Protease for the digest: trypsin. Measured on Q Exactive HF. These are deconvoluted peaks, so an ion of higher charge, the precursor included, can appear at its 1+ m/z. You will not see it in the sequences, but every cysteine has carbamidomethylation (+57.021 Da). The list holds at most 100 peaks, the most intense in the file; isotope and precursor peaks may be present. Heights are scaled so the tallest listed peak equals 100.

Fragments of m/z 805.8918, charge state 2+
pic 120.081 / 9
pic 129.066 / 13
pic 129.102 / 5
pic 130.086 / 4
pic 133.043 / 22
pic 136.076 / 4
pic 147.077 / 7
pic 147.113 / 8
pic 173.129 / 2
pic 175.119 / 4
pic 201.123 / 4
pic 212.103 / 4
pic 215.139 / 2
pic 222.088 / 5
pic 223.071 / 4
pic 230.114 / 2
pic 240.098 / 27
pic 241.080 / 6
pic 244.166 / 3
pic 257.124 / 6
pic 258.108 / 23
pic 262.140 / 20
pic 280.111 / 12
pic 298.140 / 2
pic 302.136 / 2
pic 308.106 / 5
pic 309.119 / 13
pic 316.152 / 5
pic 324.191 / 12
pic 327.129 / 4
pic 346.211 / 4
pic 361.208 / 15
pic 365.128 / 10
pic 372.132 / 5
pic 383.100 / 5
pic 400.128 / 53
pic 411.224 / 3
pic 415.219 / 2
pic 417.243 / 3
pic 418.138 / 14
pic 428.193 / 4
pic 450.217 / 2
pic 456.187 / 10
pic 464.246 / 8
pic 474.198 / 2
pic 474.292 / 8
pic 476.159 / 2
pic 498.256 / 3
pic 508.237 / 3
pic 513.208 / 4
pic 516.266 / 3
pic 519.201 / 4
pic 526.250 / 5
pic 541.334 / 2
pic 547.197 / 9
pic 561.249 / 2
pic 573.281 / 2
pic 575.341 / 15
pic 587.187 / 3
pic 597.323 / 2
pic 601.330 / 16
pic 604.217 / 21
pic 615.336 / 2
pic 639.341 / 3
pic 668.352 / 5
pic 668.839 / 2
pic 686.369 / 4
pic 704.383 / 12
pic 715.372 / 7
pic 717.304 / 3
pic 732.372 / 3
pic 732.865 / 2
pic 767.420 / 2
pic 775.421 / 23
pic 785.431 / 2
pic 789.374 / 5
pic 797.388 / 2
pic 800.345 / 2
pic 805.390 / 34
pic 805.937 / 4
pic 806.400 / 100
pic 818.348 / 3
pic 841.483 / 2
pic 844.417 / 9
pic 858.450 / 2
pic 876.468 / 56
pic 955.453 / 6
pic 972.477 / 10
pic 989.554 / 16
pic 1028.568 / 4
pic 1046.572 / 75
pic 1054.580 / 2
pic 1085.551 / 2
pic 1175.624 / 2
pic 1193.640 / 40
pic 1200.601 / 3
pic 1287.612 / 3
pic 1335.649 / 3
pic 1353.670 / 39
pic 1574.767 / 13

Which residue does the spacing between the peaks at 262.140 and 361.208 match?
The separation is 99.068, consistent with valine (V) at residue mass 99.068.

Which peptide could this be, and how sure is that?
#1 EQCFGLTAETLVDK: very strong

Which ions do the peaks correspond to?
imm F (120.081); y1-H2O (129.102); y1-NH3 (130.086); imm C(cam) (133.043); y1 (147.113); int. LT (215.139); a2 (230.114); b2-H2O (240.098); b2-NH3 (241.080); b2 (258.108); y2 (262.140); int. CF-CO (280.111); int. TAE (302.136); int. CF (308.106); y3 (361.208); int. CFG (365.128); b3-H2O (400.128); int. LTAE (415.219); b3 (418.138); y4 (474.292); b4-H2O (547.197); y5 (575.341); y11^2+ (597.323); b5-H2O (604.217); y6-H2O (686.369); y6 (704.383); b6-H2O (717.304); y7 (775.421); b7-H2O (818.348); y8-H2O (858.450); y8 (876.468); y9 (989.554); y10-H2O (1028.568); y10 (1046.572); y11-H2O (1175.624); y11 (1193.640); y12 (1353.670)

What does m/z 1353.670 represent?
mz=1353.670; ion=y12; description=the last 12 residues (CFGLTAETLVDK), charge 1+

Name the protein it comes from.
Pre-mRNA-splicing factor 38 (PRP38, Q8LB54), residues 37 to 50; the same sequence is also encoded elsewhere (other genes: 1).

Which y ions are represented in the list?
y1, y2, y3, y4, y5, y6, y7, y8, y9, y10, y11 and y12.